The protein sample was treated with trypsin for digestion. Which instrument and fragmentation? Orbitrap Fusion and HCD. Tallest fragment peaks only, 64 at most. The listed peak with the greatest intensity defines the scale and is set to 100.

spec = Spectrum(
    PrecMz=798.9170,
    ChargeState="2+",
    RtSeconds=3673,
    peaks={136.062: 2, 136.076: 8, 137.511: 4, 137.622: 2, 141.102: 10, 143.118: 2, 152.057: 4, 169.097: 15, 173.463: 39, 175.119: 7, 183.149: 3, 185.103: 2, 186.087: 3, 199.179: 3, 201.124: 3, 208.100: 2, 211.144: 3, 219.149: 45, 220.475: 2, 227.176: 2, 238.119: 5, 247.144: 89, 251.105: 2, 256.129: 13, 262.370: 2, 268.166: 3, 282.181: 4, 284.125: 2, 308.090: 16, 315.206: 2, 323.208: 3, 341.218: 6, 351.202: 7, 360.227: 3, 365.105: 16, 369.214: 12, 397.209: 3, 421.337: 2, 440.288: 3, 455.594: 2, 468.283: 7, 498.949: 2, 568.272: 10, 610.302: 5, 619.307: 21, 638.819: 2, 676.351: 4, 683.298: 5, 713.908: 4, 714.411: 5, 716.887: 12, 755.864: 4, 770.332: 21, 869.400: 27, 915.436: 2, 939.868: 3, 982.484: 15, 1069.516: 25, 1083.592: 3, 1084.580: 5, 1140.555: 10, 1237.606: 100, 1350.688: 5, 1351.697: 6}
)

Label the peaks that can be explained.
1237.606 = y11+ | 247.144 = b2+ | 219.149 = a2+ | 869.400 = y7+ | 1069.516 = y9+ | 619.307 = y11++ | 770.332 = y6+ | 169.097 = int PA | 982.484 = y8+ | 256.129 = int PAS | 369.214 = int IPAS | 1140.555 = y10+ | 568.272 = y4+ | 141.102 = int PA-CO | 136.076 = immonium Y | 175.119 = y1+ | 468.283 = int PASLV | 1351.697 = y12+ iso1 | 238.119 = int PAS-H2O | 610.302 = y11-H2O++ | 683.298 = y5+ | 1350.688 = y12+ | 282.181 = int IPA | 201.124 = int SL | 360.227 = b3+ | 211.144 = int IP | 183.149 = int IP-CO

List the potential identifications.
VFIPASLVSDTYER
Chance of being right: 99%